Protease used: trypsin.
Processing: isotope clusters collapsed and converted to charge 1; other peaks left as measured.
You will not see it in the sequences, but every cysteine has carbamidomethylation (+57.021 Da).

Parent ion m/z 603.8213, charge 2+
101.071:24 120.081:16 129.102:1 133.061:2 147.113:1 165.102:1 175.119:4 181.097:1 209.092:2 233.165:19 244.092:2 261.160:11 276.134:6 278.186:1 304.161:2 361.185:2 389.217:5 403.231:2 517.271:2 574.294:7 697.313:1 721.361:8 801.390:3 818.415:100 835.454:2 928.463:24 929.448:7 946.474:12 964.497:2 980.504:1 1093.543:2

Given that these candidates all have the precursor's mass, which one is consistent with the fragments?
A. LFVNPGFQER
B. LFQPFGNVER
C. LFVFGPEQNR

B

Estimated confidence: 90%
Ion assignments: 175.119 is y1 | 304.161 is y2 | 403.231 is y3 | 517.271 is y4 | 574.294 is y5 | 721.361 is y6 | 361.185 is y6++ | 818.415 is y7 | 946.474 is y8 | 1093.543 is y9 | 261.160 is b2 | 389.217 is b3 | 801.390 is y7-NH3 | 928.463 is y8-H2O | 929.448 is y8-NH3 | 233.165 is a2 | 276.134 is int FQ | 101.071 is immonium Q | 120.081 is immonium F